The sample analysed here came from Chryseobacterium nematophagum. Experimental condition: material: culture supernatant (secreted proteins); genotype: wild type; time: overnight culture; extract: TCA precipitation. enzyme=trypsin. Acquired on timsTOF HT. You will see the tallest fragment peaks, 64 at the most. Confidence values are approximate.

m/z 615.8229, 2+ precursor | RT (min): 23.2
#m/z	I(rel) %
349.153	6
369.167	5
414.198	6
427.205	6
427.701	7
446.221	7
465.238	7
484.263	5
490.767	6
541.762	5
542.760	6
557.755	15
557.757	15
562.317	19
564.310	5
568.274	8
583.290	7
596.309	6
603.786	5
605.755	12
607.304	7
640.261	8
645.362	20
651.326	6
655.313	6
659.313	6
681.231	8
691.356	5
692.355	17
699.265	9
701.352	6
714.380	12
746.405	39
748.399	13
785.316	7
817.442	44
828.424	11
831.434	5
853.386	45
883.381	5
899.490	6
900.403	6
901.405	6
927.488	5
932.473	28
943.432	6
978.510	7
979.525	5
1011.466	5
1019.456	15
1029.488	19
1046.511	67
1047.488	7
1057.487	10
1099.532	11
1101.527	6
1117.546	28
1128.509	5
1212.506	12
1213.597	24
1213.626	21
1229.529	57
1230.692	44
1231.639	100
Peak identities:
| m/z | ion |
|---|---|
| 1046.51 | y10 |
| 817.44 | y8 |
| 746.41 | y7 |
| 1117.55 | y11 |
| 932.47 | y9 |
| 645.36 | y6 |
| 1029.49 | y10-NH3 |
| 1099.53 | y11-H2O |
| 568.27 | b6-H2O |
| 607.30 | p-NH3(2+) |
| 414.20 | b4 |
| 901.41 | b9 13C |
| 900.40 | b9 |
| 883.38 | b9-NH3 |
Best match: IANDATNEALAK
Probability correct: 99%
Modifications: none | Chemical formula: C51H87N15O20 | Matched intensity: 31% | Cleavages seen: 7 of 11 | Source protein: Delta-aminolevulinic acid dehydratase (D1632_06790, A0A3M7LBC5) | Location: 138-149 | Protein's organism: Chryseobacterium nematophagum | Neutral mass: 1229.631 Da